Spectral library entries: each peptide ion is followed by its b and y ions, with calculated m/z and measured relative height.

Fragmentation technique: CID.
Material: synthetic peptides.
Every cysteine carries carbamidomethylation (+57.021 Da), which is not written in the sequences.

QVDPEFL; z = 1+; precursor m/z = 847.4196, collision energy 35
279.170 (0.03) = y2
343.161 (0.03) = b3
408.213 (0.01) = y3
505.266 (0.82) = y4
569.257 (0.15) = b5
620.293 (0.37) = y5
716.325 (1.00) = b6

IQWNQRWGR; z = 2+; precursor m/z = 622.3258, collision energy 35
232.140 (0.27) = y2
242.150 (0.73) = b2
287.664 (0.09) = y4²⁺
351.693 (0.09) = y5²⁺
408.715 (0.18) = y6²⁺
418.220 (1.00) = y3
428.229 (0.18) = b3
501.754 (1.00) = y7²⁺
506.759 (0.27) = b7²⁺
535.270 (0.45) = b8²⁺
542.272 (0.27) = b4
565.784 (1.00) = y8²⁺
574.321 (0.45) = y4
670.331 (0.18) = b5
702.379 (0.27) = y5
816.422 (0.18) = y6
826.432 (0.91) = b6
1002.502 (0.36) = y7
1012.511 (0.18) = b7
1069.533 (0.82) = b8

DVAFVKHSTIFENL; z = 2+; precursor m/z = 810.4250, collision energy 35
246.145 (0.03) = y2
286.140 (0.08) = b3
375.187 (0.02) = y3
399.219 (0.02) = b7²⁺
433.208 (0.12) = b4
480.743 (0.02) = y8²⁺
493.259 (0.02) = b9²⁺
522.256 (0.14) = y4
532.277 (0.10) = b5
544.790 (0.02) = y9²⁺
549.801 (0.02) = b10²⁺
594.325 (0.04) = y10²⁺
623.335 (0.12) = b11²⁺
635.340 (0.06) = y5
660.372 (0.04) = b6
667.859 (0.18) = y11²⁺
687.856 (0.29) = b12²⁺
703.377 (0.21) = y12²⁺
736.388 (0.27) = y6
744.878 (1.00) = b13²⁺
752.912 (0.27) = y13²⁺
797.430 (0.06) = b7
823.420 (0.03) = y7
884.462 (0.14) = b8
960.479 (0.17) = y8
985.510 (0.12) = b9
1088.573 (0.21) = y9
1098.594 (0.61) = b10
1187.642 (0.11) = y10
1245.663 (0.20) = b11
1334.710 (0.03) = y11
1374.705 (0.08) = b12
1405.747 (0.02) = y12

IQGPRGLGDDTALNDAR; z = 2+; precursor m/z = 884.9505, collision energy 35
246.156 (0.02) = y2
361.183 (0.02) = y3
475.226 (0.03) = y4
505.257 (0.01) = b10²⁺
524.239 (0.03) = y10²⁺
552.325 (0.08) = b5
580.781 (0.02) = y11²⁺
588.310 (0.03) = y5
591.299 (0.02) = b12²⁺
609.347 (0.02) = b6
659.347 (0.05) = y6
687.342 (0.01) = y13²⁺
704.863 (0.02) = b14²⁺
722.431 (0.02) = b7
735.868 (0.06) = y14²⁺
760.395 (0.88) = y7
762.376 (0.09) = b15²⁺
764.379 (0.05) = y15²⁺
779.452 (0.03) = b8
797.895 (0.05) = b16²⁺
875.422 (0.69) = y8
894.479 (0.61) = b9
990.449 (0.02) = y9
1009.506 (0.86) = b10
1047.470 (0.07) = y10
1110.554 (0.03) = b11
1160.554 (0.02) = y11
1181.591 (0.06) = b12
1217.576 (0.10) = y12
1294.675 (0.07) = b13
1408.718 (0.05) = b14
1523.745 (1.00) = b15
1594.782 (0.05) = b16

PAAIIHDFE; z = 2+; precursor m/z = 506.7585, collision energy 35
148.060 (0.05) = y1
169.097 (0.20) = b2
240.134 (0.28) = b3
295.129 (0.29) = y2
302.184 (0.06) = b6²⁺
353.218 (0.31) = b4
359.698 (0.91) = b7²⁺
387.195 (0.02) = y6²⁺
410.156 (0.09) = y3
422.714 (0.01) = y7²⁺
433.232 (0.65) = b8²⁺
458.232 (0.05) = y8²⁺
466.302 (0.28) = b5
547.215 (0.47) = y4
603.361 (0.35) = b6
660.299 (0.43) = y5
718.388 (0.49) = b7
773.383 (0.27) = y6
844.420 (1.00) = y7
865.457 (0.22) = b8
915.457 (0.30) = y8

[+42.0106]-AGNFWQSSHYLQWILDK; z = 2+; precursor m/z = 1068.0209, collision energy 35
375.224 (0.32) = y3
432.188 (0.80) = b4
488.308 (0.37) = y4
529.228 (0.03) = b9²⁺
608.330 (0.02) = y9²⁺
610.760 (0.02) = b10²⁺
618.267 (0.40) = b5
651.846 (0.02) = y10²⁺
667.302 (0.05) = b11²⁺
674.387 (0.53) = y5
695.362 (0.03) = y11²⁺
731.331 (0.03) = b12²⁺
746.326 (0.06) = b6
759.391 (0.07) = y12²⁺
802.446 (0.27) = y6
824.371 (0.14) = b13²⁺
833.358 (0.10) = b7
852.431 (0.17) = y13²⁺
880.913 (0.02) = b14²⁺
915.530 (0.45) = y7
920.390 (0.01) = b8
925.965 (0.11) = y14²⁺
937.455 (0.02) = b15²⁺
982.986 (0.03) = y15²⁺
994.968 (0.04) = b16²⁺
1011.497 (0.15) = y16²⁺
1078.593 (0.47) = y8
1215.652 (0.52) = y9
1220.512 (0.56) = b10
1302.684 (0.49) = y10
1333.596 (0.60) = b11
1389.716 (1.00) = y11
1461.655 (0.92) = b12
1517.775 (0.35) = y12
1647.734 (0.37) = b13
1703.854 (0.22) = y13
1760.818 (0.42) = b14
1850.922 (0.02) = y14
1873.902 (0.17) = b15
1988.929 (0.18) = b16

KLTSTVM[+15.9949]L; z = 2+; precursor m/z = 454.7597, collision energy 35
132.102 (0.06) = y1
215.637 (0.08) = b4²⁺
242.186 (0.08) = b2
279.137 (0.74) = y2
343.234 (0.25) = b3
378.206 (0.11) = y3
389.212 (0.97) = b7²⁺
430.266 (0.08) = b4
479.253 (0.06) = y4
531.314 (0.11) = b5
566.285 (0.20) = y5
630.382 (1.00) = b6
667.333 (0.11) = y6
777.417 (0.77) = b7

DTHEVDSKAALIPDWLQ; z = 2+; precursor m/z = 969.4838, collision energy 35
446.240 (0.02) = y3
483.183 (0.02) = b4
582.252 (0.03) = b5
640.828 (0.03) = b12²⁺
658.320 (0.75) = y5
697.279 (0.05) = b6
771.404 (0.26) = y6
784.311 (0.02) = b7
839.907 (0.13) = b15²⁺
861.446 (0.02) = y15²⁺
884.488 (0.03) = y7
896.449 (0.12) = b16²⁺
911.970 (0.02) = y16²⁺
912.406 (0.04) = b8
955.525 (0.01) = y8
983.443 (0.01) = b9
1026.562 (0.01) = y9
1054.480 (0.07) = b10
1167.564 (0.29) = b11
1241.689 (0.04) = y11
1280.648 (1.00) = b12
1356.716 (0.02) = y12
1455.784 (0.01) = y13
1492.728 (0.02) = b14

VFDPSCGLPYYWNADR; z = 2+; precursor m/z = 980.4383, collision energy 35
362.171 (0.01) = b3
475.226 (0.07) = y4
546.256 (0.01) = b5
661.305 (0.14) = y5
706.286 (0.04) = b6
707.814 (0.02) = y11²⁺
763.308 (0.03) = b7
824.369 (0.12) = y6
857.370 (0.34) = y14²⁺
876.392 (0.61) = b8
930.904 (0.02) = y15²⁺
987.432 (0.02) = y7
1084.485 (1.00) = y8
1136.508 (0.07) = b10
1197.569 (0.04) = y9
1254.590 (0.11) = y10
1299.571 (0.09) = b11
1414.621 (0.03) = y11
1485.651 (0.05) = b12
1501.653 (0.01) = y12
1598.706 (0.04) = y13
1599.694 (0.04) = b13
1713.733 (0.02) = y14
1785.758 (0.01) = b15

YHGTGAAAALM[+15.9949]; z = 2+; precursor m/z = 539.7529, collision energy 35
166.053 (0.22) = y1
279.137 (0.37) = y2
301.130 (0.04) = b2
350.174 (0.24) = y3
365.169 (0.01) = b8²⁺
400.688 (0.07) = b9²⁺
421.212 (0.14) = y4
457.230 (0.18) = b10²⁺
458.221 (0.02) = y10²⁺
459.199 (0.04) = b4
492.249 (0.12) = y5
516.220 (0.04) = b5
587.257 (0.10) = b6
620.307 (0.02) = y7
658.294 (0.16) = b7
729.331 (0.43) = b8
778.376 (0.05) = y9
800.369 (0.63) = b9
913.453 (1.00) = b10
915.435 (0.02) = y10

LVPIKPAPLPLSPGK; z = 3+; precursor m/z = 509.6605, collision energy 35
213.160 (0.07) = b2
299.682 (0.02) = y6²⁺
465.313 (0.01) = b9²⁺
598.356 (0.02) = y6
657.911 (1.00) = y13²⁺